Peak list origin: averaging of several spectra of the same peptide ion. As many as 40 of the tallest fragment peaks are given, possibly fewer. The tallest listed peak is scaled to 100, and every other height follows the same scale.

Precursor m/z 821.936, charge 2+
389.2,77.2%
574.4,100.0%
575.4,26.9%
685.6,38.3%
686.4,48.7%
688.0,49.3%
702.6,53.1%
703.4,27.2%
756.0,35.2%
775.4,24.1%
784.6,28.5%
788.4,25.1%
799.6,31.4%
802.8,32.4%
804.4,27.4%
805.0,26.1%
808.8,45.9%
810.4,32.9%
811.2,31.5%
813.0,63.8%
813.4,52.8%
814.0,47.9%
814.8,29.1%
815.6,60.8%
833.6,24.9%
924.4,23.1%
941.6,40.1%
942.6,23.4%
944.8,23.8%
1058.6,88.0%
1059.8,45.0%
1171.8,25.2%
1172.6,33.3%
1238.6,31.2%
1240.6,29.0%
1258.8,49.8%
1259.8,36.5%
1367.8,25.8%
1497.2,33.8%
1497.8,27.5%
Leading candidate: DGVLSLNELQNALEK
Confidence: 99%
Modified residues: none; Elemental formula: C70H119N19O26; Monoisotopic mass: 1641.8574 Da; Explained intensity: 49%; Stretches of unproven order: D1-V3, N11-A12, E14-K15
Fragment annotation: y3 +LEK (389.2); y5 +NA (574.4); y6 +Q (702.6); y7 +L (815.6); y8 +E (944.8); y9 +N (1058.6); y10 +L (1171.8); y11 +S (1258.8); y12++ +L (686.4); b9 (941.6); b13 (1367.8); prec-H2O++ (813.0); y5 M+1 (575.4); y6 M+1 (703.4); b9 M+1 (942.6); y11 M+1 (1259.8)

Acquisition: Sample origin: Danio rerio. Note that fragmentation was by CID. Expect fragment mass errors of up to 0.5 m/z.